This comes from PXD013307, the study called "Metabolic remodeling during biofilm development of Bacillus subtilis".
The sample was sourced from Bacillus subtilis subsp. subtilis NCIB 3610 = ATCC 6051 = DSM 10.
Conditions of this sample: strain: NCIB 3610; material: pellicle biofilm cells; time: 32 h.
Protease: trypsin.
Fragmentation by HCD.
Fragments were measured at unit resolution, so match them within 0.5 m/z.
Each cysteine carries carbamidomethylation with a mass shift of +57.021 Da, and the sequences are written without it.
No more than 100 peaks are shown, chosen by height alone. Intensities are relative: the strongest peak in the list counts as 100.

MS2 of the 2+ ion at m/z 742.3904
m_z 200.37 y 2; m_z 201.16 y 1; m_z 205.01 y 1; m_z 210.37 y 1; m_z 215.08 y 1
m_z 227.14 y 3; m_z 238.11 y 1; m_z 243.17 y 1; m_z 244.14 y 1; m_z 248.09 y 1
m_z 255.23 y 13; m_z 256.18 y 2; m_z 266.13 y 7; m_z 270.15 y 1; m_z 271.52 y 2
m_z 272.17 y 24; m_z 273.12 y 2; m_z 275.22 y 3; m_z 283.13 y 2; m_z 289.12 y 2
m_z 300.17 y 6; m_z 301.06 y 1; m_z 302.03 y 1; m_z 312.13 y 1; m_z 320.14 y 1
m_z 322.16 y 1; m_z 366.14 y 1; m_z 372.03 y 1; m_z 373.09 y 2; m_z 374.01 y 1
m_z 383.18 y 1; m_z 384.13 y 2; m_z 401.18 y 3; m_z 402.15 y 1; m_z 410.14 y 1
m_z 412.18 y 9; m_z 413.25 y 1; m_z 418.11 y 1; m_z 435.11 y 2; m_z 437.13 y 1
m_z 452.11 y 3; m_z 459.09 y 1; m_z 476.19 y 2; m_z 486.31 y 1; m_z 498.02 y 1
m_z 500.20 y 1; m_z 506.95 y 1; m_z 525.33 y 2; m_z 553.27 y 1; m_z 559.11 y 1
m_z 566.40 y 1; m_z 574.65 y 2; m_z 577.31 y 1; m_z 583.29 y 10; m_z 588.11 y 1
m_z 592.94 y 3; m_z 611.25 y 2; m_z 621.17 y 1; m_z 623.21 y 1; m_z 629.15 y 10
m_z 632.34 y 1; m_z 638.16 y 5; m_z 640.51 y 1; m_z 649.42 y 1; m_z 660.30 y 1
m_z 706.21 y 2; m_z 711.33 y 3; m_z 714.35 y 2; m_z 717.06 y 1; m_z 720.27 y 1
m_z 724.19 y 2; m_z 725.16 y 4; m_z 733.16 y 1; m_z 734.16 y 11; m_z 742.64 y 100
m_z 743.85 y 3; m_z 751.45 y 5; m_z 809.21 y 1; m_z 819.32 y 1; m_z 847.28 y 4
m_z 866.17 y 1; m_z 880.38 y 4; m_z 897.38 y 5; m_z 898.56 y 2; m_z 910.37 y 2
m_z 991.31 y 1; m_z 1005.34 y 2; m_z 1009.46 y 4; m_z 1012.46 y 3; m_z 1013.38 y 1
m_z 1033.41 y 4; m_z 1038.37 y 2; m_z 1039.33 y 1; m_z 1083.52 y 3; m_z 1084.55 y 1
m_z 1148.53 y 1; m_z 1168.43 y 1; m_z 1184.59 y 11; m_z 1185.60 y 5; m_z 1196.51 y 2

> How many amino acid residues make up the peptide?
12 residues.

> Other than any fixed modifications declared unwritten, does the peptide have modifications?
Negative.

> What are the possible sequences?
WLTADGEWIHKK (prob. 99%)

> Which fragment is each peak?
mz,ion
272.17,a2
275.22,y2
283.13,b2-NH3
300.17,b2
373.09,a3
383.18,b3-H2O
401.18,b3
402.15,b3 13C
412.18,y3
413.25,y3 13C
525.33,y4
592.94,y10++
711.33,y5
734.16,p-NH3++
880.38,y7-NH3
897.38,y7
898.56,y7 13C
1012.46,y8
1013.38,y8 13C
1083.52,y9
1084.55,y9 13C
1184.59,y10
1185.60,y10 13C

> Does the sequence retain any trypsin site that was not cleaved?
1 skipped, after K11.